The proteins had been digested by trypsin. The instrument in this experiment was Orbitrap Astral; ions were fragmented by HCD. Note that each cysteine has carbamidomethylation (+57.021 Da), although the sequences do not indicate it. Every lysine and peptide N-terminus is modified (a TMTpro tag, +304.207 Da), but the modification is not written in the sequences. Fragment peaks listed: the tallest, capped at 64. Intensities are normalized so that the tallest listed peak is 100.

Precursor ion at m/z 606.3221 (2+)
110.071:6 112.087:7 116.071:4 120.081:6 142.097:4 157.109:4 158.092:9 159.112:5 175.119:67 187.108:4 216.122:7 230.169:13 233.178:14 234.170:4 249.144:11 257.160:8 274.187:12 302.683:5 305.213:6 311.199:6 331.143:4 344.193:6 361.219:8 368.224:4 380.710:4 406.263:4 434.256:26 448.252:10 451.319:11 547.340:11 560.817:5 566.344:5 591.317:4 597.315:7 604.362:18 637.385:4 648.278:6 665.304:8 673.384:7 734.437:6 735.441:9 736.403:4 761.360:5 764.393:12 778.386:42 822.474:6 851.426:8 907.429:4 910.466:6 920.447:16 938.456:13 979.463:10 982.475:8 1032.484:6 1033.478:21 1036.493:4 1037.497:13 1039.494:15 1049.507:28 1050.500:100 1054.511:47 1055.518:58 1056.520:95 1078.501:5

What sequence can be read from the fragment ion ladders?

The precursor, m/z 606.3221 with charge state 2+, has neutral mass 1210.630 Da.

y ladder as read from the C-terminus, with water plus a proton (19.018) as the base:
y1 175.119: +156.101 = R
y2 274.187: +99.068 = V
y3 361.219: +87.032 = S
y4 448.252: +87.033 = S
y6 665.304: +217.052 = tentatively C(+57.02) + G, order unknown
y7 778.386: +113.082 = L/I
Delta mass, final y ion to intact peptide (MH+): 433.25 = E with the terminal +304.21

Reading the b ions from the N-terminus, with a proton (1.007) as the start:
b1 434.256: +433.249 = E with the terminal +304.21
b2 547.340: +113.084 = L/I
b3 604.362: +57.022 = G
b4 764.393: +160.031 = C(+57.02)
b5 851.426: +87.033 = S
b6 938.456: +87.030 = S
Subtract the last b ion from the whole peptide (MH+, less water): 255.17 = tentatively R + V, order unknown

The spectrum matches ELGCSSVR, whose calculated mass is 1210.630 Da. The ladders do not distinguish L from I.

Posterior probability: 99%
Peak annotations:
112.087: immonium R-NH3
157.109: y1-H2O
158.092: y1-NH3
175.119: y1
257.160: y2-NH3
274.187: y2
305.213: cleaved tag
331.143: int(LGC)
344.193: y3-NH3
361.219: y3
406.263: a1
434.256: b1
448.252: y4
547.340: b2
597.315: precursor-H2O++
604.362: b3
648.278: y6-NH3
665.304: y6
761.360: y7-NH3
764.393: b4
778.386: y7
851.426: b5
910.466: a6
920.447: b6-H2O
938.456: b6